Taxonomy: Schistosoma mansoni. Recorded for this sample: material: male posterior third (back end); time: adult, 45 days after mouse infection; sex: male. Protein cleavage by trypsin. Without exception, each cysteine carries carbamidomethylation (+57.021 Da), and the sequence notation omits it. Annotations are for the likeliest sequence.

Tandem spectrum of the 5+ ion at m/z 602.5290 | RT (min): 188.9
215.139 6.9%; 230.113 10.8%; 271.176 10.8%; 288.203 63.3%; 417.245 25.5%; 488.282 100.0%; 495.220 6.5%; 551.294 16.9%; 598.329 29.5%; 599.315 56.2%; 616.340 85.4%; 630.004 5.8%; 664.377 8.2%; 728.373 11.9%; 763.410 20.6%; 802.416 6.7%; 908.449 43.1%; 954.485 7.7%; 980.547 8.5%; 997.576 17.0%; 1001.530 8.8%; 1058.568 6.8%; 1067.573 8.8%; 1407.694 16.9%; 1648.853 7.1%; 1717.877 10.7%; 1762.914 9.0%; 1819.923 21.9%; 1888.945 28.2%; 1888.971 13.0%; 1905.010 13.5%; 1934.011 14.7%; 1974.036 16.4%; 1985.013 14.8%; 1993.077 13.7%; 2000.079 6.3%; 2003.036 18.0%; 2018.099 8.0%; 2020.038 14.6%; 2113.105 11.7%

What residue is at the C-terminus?
Arginine, i.e. R.

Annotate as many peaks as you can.
m/z 288.20: y2 +IR
m/z 417.25: y3 +E
m/z 488.28: y4 +A
m/z 616.34: y5 +Q
m/z 763.41: y6 +F
m/z 230.11: b3 +AGT
m/z 551.29: b6 +LAH
m/z 664.38: b7 +L
m/z 908.45: b9 +ED
m/z 1407.69: b13
m/z 1648.85: b15 +KL
m/z 1762.91: b16 +N
m/z 1819.92: b17 +G
m/z 271.18: y2-NH3
m/z 598.33: y5-H2O
m/z 599.32: y5-NH3
m/z 215.14: int TL
m/z 495.22: int HLED

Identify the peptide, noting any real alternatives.
1. AGTLAHLEDLRDDKLNGIISLFQAEIR (confident)

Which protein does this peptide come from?
Paramyosin (A0A3Q0KIP4), residues 753 to 779 (not unique: other genes encoding it, 3).

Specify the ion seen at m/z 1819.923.
The signal at m/z 1819.923 is annotated b17: the first 17 residues (AGTLAHLEDLRDDKLNG), charge 1+.

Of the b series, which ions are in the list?
b3, b6, b7, b9, b13, b15, b16 and b17.

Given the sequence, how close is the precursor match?
Calculation gives m/z 602.5291, hence an error of -0.2 ppm.